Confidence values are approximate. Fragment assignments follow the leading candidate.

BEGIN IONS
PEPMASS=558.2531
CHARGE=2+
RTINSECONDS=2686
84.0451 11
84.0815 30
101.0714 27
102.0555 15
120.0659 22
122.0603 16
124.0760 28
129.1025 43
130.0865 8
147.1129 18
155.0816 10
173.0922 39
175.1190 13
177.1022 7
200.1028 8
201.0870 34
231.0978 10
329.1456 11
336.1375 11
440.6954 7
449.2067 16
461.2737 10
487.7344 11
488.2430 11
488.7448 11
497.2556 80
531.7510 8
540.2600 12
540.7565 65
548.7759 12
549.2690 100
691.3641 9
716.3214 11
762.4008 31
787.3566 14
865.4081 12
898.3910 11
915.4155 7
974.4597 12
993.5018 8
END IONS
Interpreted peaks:
y1 +T 120.0659
y3 +SE 336.1375
y7 716.3214
y8 +A 787.3566
y9 +Q 915.4155
b2 +AE 201.0870
b3 +Q 329.1456
y1-H2O 102.0555
y2-H2O 231.0978
y9-NH3 898.3910
y9-H2O^2+ 449.2067
a2 173.0922
immonium E-H2O 84.0451
immonium Q 101.0714
Candidate sequences:
* AEQATAHASET (prob. 0.99)
Mods: none; Calculated monoisotopic mass: 1114.4891 Da; Error: +2.3 ppm; Observed mass: 1114.492 Da; Stretches of unproven order: A1-E2, T5-A8, S9-E10

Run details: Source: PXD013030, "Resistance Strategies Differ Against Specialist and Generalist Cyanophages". Conditions of this sample: organism: Synechococcus; treatment: cyanophage infection. The enzyme used for digestion was trypsin. Fragmentation: HCD; instrument: Q Exactive.